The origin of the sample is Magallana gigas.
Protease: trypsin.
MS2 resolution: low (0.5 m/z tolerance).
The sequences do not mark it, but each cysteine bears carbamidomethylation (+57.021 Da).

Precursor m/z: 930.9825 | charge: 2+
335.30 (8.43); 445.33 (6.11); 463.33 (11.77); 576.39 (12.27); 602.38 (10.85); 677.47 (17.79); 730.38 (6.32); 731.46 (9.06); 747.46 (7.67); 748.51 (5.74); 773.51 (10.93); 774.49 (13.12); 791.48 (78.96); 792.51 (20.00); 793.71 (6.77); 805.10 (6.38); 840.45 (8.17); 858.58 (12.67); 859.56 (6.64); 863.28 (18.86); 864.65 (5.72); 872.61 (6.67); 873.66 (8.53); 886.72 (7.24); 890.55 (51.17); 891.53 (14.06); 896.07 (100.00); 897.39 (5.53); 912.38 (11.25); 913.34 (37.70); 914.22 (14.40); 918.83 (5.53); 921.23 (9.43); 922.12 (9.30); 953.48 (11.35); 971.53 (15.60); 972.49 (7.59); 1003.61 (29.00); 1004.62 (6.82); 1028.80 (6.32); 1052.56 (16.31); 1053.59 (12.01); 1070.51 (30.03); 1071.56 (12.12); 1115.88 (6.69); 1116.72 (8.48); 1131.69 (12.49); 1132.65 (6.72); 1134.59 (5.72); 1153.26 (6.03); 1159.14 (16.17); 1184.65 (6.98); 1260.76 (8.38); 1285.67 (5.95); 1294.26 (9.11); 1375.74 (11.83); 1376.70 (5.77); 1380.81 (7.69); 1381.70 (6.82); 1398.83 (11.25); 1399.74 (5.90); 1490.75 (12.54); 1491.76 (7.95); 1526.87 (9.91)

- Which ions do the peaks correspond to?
  y3 +TSK 335.30
y4 +Q 463.33
y5 +L 576.39
y6 +T 677.47
y7 +N 791.48
y8 +V 890.55
y9 +L 1003.61
y10 +Q 1131.69
y11 +E 1260.76
y12 +D 1375.74
y13 +D 1490.75
b7 730.38
b8 +Q 858.58
b9 +L 971.53
b10 +V 1070.51
b11 +N 1184.65
b12 +T 1285.67
b13 +L 1398.83
b14 +Q 1526.87
y4-H2O 445.33
y7-H2O 773.51
y7-NH3 774.49
y8-H2O 872.61
b8-H2O 840.45
b9-H2O 953.48
b10-H2O 1052.56
b13-H2O 1380.81
y7 isotope 792.51
b8 isotope 859.56
y8 isotope 891.53
b9 isotope 972.49
y9 isotope 1004.62
b10 isotope 1071.56
y10 isotope 1132.65
y12 isotope 1376.70
b13 isotope 1399.74
y13 isotope 1491.76

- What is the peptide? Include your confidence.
  GSLLDDEQLVNTLQTSK, confident, 99%